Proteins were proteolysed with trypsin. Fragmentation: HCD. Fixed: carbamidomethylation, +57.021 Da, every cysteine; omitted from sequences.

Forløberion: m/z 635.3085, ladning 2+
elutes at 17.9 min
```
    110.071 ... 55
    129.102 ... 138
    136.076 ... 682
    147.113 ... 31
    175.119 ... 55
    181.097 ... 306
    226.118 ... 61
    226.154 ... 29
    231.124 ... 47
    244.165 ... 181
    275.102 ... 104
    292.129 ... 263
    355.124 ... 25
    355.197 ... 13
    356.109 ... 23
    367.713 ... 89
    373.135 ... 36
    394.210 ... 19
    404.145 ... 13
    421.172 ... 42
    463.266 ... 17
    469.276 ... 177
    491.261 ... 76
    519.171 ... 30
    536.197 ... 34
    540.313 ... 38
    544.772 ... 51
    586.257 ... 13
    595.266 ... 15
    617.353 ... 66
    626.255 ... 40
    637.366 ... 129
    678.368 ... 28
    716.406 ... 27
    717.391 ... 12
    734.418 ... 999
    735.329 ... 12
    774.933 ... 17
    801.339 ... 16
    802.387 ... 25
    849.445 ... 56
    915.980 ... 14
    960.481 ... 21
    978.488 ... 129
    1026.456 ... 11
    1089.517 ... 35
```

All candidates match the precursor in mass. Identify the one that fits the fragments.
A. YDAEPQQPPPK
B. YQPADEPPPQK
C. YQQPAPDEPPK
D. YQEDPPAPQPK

Option D: YQEDPPAPQPK.

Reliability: 99%
Annotation: 147.113 -> y1; 244.165 -> y2; 469.276 -> y4; 540.313 -> y5; 637.366 -> y6; 734.418 -> y7; 367.713 -> y7^2+; 849.445 -> y8; 978.488 -> y9; 292.129 -> b2; 421.172 -> b3; 536.197 -> b4; 801.339 -> b7; 1026.456 -> b9; 129.102 -> y1-18; 226.154 -> y2-18; 355.197 -> y3-17; 717.391 -> y7-17; 960.481 -> y9-18; 1089.517 -> y10-17; 544.772 -> y10-18^2+; 275.102 -> b2-17; 404.145 -> b3-17; 519.171 -> b4-17; 226.118 -> int. PQ; 355.124 -> int. QED-18; 373.135 -> int. QED; 394.210 -> int. PAPQ; 491.261 -> int. PPAPQ; 136.076 -> Y immonium